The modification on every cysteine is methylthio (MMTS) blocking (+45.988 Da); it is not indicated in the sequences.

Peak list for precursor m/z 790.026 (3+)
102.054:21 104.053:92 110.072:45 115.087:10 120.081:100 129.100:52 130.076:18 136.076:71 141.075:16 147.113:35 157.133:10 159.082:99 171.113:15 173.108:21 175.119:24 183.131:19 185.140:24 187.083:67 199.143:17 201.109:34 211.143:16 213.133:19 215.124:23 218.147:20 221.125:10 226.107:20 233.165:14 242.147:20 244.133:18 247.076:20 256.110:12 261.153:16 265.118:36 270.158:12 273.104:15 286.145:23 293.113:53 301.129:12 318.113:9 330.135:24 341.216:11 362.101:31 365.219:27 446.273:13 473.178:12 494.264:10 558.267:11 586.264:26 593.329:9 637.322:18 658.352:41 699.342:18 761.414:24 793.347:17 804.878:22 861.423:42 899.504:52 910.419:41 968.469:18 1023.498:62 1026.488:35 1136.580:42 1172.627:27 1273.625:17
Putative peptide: DAMDDVIGDYHIICPAVEFAK
Match confidence: near certain, 99%
Molecular formula: C104H158N24O33S3
Share of listed intensity explained: 42%
Bond coverage: 14 of 20
From protein: Carboxylic ester hydrolase (BCHE, A0A8V0X1T8)
Location: 483-503
Species: Gallus gallus
Neutral mass: 2367.056 Da
Explained peaks: 102.054 is immonium E; 104.053 is immonium M; 110.072 is immonium H; 120.081 is immonium F; 136.076 is immonium Y; 147.113 is y1; 218.147 is y2; 318.113 is b3; 362.101 is internal-MDD; 365.219 is y3; 473.178 is internal-GDYH; 494.264 is y4; 593.329 is y5; 637.322 is y11++; 761.414 is y7; 804.878 is y14++; 861.423 is y15++; 910.419 is y8; 968.469 is y17++; 1023.498 is y9; 1136.580 is y10; 1273.625 is y11

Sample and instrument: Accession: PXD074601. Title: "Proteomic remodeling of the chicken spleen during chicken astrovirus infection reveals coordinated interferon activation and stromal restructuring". Species: Gallus gallus. Sample conditions: strain: specific-pathogen-free White Leghorn; material: spleen; time: 4 days post-infection. Protein digestion was performed with trypsin. For these measurements the instrument was Q Exactive.